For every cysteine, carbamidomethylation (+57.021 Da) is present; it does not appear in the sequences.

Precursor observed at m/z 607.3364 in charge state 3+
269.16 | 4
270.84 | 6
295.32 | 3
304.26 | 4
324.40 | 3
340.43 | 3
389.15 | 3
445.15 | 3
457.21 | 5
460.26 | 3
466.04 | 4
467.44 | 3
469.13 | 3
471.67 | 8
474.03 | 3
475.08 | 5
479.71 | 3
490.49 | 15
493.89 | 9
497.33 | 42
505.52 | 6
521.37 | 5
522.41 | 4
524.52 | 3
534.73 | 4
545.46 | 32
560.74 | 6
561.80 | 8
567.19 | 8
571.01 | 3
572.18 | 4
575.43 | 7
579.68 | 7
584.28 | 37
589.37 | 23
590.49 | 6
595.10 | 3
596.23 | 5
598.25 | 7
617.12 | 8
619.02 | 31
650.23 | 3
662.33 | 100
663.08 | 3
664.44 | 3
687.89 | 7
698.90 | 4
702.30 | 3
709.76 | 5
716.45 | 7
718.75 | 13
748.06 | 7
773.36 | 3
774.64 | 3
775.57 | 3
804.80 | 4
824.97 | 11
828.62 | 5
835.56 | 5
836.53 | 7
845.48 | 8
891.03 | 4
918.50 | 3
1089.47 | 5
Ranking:
1. GNVLISFPFGNAITELK [0.99]
Molecular formula: C85H134N20O24; Backbone bonds with an ion: 8 of 16; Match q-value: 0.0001; Neutral mass: 1818.987 Da
Assigned peaks: 389.15 = y3, 490.49 = y4, 845.48 = y8, 1089.47 = y10, 545.46 = y10++, 619.02 = y11++, 662.33 = y12++, 718.75 = y13++, 824.97 = y15++, 497.33 = b5, 584.28 = b6, 567.19 = b6-NH3

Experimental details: The sample is from Verticillium longisporum. Recorded for this sample: strain: Vl43; material: culture supernatant (exoproteome); medium: simulated xylem medium; time: 4 days in test medium after 4 days pre-culture. The protein sample was treated with trypsin for digestion. Mass spectrometer: LTQ Orbitrap Velos. Fragmentation method: CID. The fragment scans are low resolution (about ±0.5 m/z).